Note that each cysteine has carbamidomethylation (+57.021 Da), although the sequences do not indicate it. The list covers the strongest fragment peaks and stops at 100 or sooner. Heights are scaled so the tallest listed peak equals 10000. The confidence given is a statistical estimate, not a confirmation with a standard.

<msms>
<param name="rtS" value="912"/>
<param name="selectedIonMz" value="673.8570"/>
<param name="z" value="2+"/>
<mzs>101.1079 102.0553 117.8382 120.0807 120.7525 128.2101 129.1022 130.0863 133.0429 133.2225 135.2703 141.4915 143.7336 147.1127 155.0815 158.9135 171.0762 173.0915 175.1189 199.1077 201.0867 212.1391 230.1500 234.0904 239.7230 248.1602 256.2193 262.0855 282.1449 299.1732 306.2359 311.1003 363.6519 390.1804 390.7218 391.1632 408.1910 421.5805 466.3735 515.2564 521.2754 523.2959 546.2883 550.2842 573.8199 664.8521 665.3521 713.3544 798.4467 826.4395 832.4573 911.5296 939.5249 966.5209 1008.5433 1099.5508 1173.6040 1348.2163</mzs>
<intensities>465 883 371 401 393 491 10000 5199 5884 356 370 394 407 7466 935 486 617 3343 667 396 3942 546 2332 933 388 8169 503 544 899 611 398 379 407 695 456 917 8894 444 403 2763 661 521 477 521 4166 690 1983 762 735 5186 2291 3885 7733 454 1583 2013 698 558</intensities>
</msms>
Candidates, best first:
- AETGRPTLICTK (confident)
PTMs: only the fixed ones
Formula: C56H99N17O19S
Theoretical neutral mass: 1345.7024 Da
Source protein: Transketolase (tktA, B6EMW0)
Protein positions: 233-244
Residues whose order the peaks leave open: A1-E2, G4-R5, P6-T7
Peak labels:
mz,ion
101.11,Imm-K
102.06,Imm-E
129.10,y1-H2O
130.09,y1-NH3
133.04,Imm-C(cam)
147.11,y1
173.09,a2
199.11,int PT
201.09,b2
230.15,y2-H2O
234.09,int CT-CO
248.16,y2
262.09,int CT
390.18,y3-H2O
391.16,y3-NH3
408.19,y3
515.26,b5
521.28,y4
523.30,y9++
550.28,b10++
573.82,y10++
664.85,precursor-H2O++
665.35,precursor-NH3++
713.35,b7
798.45,a8
826.44,b8
832.46,y7
911.53,a9
939.52,b9
1099.55,b10

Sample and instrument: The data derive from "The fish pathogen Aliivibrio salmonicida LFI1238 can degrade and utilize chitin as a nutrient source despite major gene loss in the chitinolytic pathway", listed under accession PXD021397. The sample was prepared from Aliivibrio salmonicida LFI1238. Sample conditions: strain: LFI1238; medium: minimal medium with 1% beta-chitin as sole carbon source; time: mid-exponential phase. Enzymatic digestion was performed using trypsin. The spectra come from Q Exactive, and fragmentation was by HCD.